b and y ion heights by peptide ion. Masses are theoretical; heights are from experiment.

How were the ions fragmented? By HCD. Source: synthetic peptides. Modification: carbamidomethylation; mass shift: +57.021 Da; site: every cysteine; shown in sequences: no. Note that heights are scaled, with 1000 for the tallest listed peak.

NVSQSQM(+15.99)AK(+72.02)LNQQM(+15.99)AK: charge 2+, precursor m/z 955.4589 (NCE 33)
picco 147.113: 97 (y1+)
picco 214.119: 1000 (b2+)
picco 218.150: 209 (y2+)
picco 301.151: 159 (b3+)
picco 365.185: 245 (y3+)
picco 429.209: 104 (b4+)
picco 493.244: 279 (y4+)
picco 621.302: 365 (y5+)
picco 735.345: 659 (y6+)
picco 848.429: 692 (y7+)
picco 1048.546: 547 (y8+)
picco 1119.583: 542 (y9+)
picco 1266.618: 280 (y10+)
picco 1481.709: 259 (y12+)

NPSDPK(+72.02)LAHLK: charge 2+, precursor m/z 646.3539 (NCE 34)
picco 147.113: 106 (y1+)
picco 212.103: 222 (b2+)
picco 260.197: 133 (y2+)
picco 299.135: 46 (b3+)
picco 397.256: 188 (y3+)
picco 414.162: 113 (b4+)
picco 439.777: 451 (y7++)
picco 468.293: 197 (y4+)
picco 497.290: 50 (y8++)
picco 516.759: 21 (b9++)
picco 540.806: 25 (y9++)
picco 581.377: 162 (y5+)
picco 589.332: 268 (y10++)
picco 711.331: 15 (b6+)
picco 781.493: 81 (y6+)
picco 824.415: 17 (b7+)
picco 878.546: 1000 (y7+)
picco 895.452: 21 (b8+)
picco 993.573: 267 (y8+)
picco 1080.605: 278 (y9+)
picco 1177.658: 27 (y10+)

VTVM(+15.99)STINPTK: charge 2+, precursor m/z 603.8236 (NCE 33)
picco 147.113: 1000 (y1+)
picco 201.123: 546 (b2+)
picco 248.160: 89 (y2+)
picco 300.192: 76 (b3+)
picco 345.213: 579 (y3+)
picco 447.227: 88 (b4+)
picco 454.231: 221 (y8++)
picco 459.256: 320 (y4+)
picco 503.766: 145 (y9++)
picco 554.289: 69 (y10++)
picco 572.340: 167 (y5+)
picco 673.388: 151 (y6+)
picco 760.420: 990 (y7+)
picco 907.455: 761 (y8+)
picco 1006.524: 351 (y9+)
picco 1060.534: 812 (b10+)
picco 1107.571: 89 (y10+)

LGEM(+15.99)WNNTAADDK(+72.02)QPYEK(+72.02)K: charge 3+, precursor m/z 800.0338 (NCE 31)
picco 147.113: 379 (y1+)
picco 171.113: 33 (b2+)
picco 300.155: 22 (b3+)
picco 347.229: 368 (y2+)
picco 368.697: 221 (y5++)
picco 447.191: 82 (b4+)
picco 476.271: 178 (y3+)
picco 532.785: 6 (y7++)
picco 639.335: 134 (y4+)
picco 683.330: 79 (y10++)
picco 736.388: 1000 (y5+)
picco 747.313: 65 (b6+)
picco 861.356: 51 (b7+)
picco 864.446: 89 (y6+)
picco 880.383: 4 (b15++)
picco 883.416: 5 (y14++)
picco 962.404: 38 (b8+)
picco 1033.441: 31 (b9+)
picco 1064.562: 49 (y7+)
picco 1104.478: 28 (b10+)
picco 1126.494: 2 (b18++)
picco 1179.589: 31 (y8+)
picco 1219.505: 22 (b11+)
picco 1294.616: 136 (y9+)
picco 1334.532: 44 (b12+)
picco 1365.653: 77 (y10+)
picco 1534.648: 14 (b13+)
picco 1651.781: 2 (y13+)
picco 1662.706: 11 (b14+)

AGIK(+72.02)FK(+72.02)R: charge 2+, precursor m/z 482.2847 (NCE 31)
picco 129.066: 123 (b2+)
picco 175.119: 314 (y1+)
picco 242.150: 129 (b3+)
picco 295.171: 21 (b5++)
picco 361.713: 207 (y4++)
picco 375.235: 169 (y2+)
picco 395.229: 6 (b6++)
picco 418.255: 181 (y5++)
picco 442.266: 86 (b4+)
picco 446.766: 49 (y6++)
picco 522.303: 869 (y3+)
picco 722.420: 1000 (y4+)
picco 835.504: 131 (y5+)
picco 892.525: 92 (y6+)

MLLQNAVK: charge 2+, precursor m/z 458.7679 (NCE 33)
picco 147.113: 243 (y1+)
picco 245.132: 281 (b2+)
picco 246.181: 80 (y2+)
picco 317.218: 128 (y3+)
picco 358.216: 29 (b3+)
picco 431.261: 214 (y4+)
picco 559.320: 309 (y5+)
picco 672.404: 1000 (y6+)
picco 785.488: 345 (y7+)

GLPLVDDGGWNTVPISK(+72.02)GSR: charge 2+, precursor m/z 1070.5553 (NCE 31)
picco 171.113: 7 (b2+)
picco 175.119: 20 (y1+)
picco 262.151: 22 (y2+)
picco 268.166: 83 (b3+)
picco 319.172: 47 (y3+)
picco 381.250: 69 (b4+)
picco 480.318: 58 (b5+)
picco 519.289: 35 (y4+)
picco 606.321: 66 (y5+)
picco 719.405: 18 (y6+)
picco 773.386: 5 (y14++)
picco 816.457: 1000 (y7+)
picco 915.526: 113 (y8+)
picco 983.499: 5 (b19++)
picco 985.503: 100 (y18++)
picco 1010.494: 40 (b10+)
picco 1016.573: 39 (y9+)
picco 1130.616: 113 (y10+)
picco 1316.696: 19 (y11+)
picco 1373.717: 64 (y12+)
picco 1430.739: 65 (y13+)
picco 1545.766: 102 (y14+)
picco 1660.792: 118 (y15+)
picco 1872.945: 25 (y17+)